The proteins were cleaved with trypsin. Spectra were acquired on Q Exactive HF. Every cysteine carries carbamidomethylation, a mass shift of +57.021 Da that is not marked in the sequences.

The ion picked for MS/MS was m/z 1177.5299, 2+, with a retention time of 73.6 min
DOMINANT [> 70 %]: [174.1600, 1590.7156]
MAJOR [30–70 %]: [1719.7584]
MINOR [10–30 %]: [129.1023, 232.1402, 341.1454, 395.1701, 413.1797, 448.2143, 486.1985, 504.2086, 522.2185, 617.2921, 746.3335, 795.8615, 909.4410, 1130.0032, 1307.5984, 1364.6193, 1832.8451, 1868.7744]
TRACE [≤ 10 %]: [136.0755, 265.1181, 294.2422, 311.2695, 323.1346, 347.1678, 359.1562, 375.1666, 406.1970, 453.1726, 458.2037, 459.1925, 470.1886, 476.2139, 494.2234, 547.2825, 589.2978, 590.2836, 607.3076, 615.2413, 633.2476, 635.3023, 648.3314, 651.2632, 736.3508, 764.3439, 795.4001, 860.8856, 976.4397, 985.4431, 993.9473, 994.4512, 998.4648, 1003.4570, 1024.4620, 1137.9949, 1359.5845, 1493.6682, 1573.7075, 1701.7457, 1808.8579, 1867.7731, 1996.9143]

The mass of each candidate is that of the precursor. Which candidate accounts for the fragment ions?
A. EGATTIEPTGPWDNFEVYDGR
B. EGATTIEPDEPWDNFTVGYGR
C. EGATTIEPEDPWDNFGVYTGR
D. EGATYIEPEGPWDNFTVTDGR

Candidate D: EGATYIEPEGPWDNFTVTDGR. Number of matched b and y ions: 4 for A, 3 for B, 3 for C and 20 for D.

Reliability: 99%
Annotation: 232.1402: y_2 +GR, 347.1678: y_3 +D, 448.2143: y_4 +T, 547.2825: y_5 +V, 648.3314: y_6 +T, 795.4001: y_7 +F, 909.4410: y_8 +N, 1024.4620: y_9 +D, 1307.5984: y_11 +PW, 1364.6193: y_12 +G, 1493.6682: y_13 +E, 1590.7156: y_14 +P, 795.8615: y_14++, 1719.7584: y_15 +E, 1832.8451: y_16 +I, 998.4648: y_17++ +Y, 359.1562: b_4, 522.2185: b_5 +Y, 635.3023: b_6 +I, 764.3439: b_7 +E, 1701.7457: y_15-H2O, 341.1454: b_4-H2O, 504.2086: b_5-H2O, 617.2921: b_6-H2O, 746.3335: b_7-H2O, 494.2234: a_5, 607.3076: a_6, 736.3508: a_7, 265.1181: int(TY), 406.1970: int(YIE), 136.0755: Y immonium